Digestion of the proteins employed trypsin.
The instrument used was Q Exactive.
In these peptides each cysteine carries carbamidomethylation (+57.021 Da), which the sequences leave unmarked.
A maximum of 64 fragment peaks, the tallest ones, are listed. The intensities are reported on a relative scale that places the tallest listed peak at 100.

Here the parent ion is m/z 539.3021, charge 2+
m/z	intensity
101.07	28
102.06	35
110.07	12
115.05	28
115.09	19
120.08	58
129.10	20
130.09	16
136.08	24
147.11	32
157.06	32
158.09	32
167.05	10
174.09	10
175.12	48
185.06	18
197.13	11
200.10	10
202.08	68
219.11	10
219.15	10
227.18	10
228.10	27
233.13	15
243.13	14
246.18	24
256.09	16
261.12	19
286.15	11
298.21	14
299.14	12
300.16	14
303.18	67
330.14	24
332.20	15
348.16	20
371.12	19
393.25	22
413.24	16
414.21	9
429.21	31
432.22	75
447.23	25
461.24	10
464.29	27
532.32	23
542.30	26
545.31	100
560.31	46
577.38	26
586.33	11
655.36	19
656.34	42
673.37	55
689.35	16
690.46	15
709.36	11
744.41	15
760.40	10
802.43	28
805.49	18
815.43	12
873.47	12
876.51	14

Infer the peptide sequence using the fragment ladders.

Charge 2+ and m/z 539.3021 put the neutral mass of the precursor at 1076.590 Da.

Beginning at water plus a proton (19.018), read the y ions from the C-terminus:
y1 147.11: +128.09 = K
y2 246.18: +99.07 = V
y3 393.25: +147.07 = F
y4 464.29: +71.04 = A
y5 577.38: +113.09 = L/I
y6 690.46: +113.08 = L/I
y7 805.49: +115.03 = D
y8 876.51: +71.02 = A
Delta (MH+ - last y): 201.09 = maybe N + S; order not shown

Sequence with mass gaps: (201.09 Da)ADLLAFVK. L is written for L/I.

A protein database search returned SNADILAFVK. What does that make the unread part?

The gap of 201.09 is SN, calculated 201.075.
Its calculated mass is 1076.587 Da, and the precursor gives 1076.590.

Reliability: 0.99
Peak labels: 202.08 [b2] | 120.08 [immonium F] | 147.11 [y1] | 464.29 [y4] | 577.38 [y5] | 246.18 [y2] | 393.25 [y3] | 129.10 [y1-H2O] | 371.12 [b4-NH3] | 185.06 [b2-NH3] | 805.49 [y7] | 413.24 [internal ADIL] | 130.09 [y1-NH3] | 256.09 [b3-NH3] | 332.20 [internal LAF] | 690.46 [y6] | 298.21 [internal ILA] | 300.16 [internal ADI] | 876.51 [y8] | 174.09 [a2]
Probably co-isolated: IPYSVIEAAQLEGAR [z=3] - 175.12 [y1] | 303.18 [y3] | 432.22 [y4] | 461.24 [b4] | 545.31 [y5] | 560.31 [b5] | 673.37 [y6] | 744.41 [y7] | 802.43 [b7]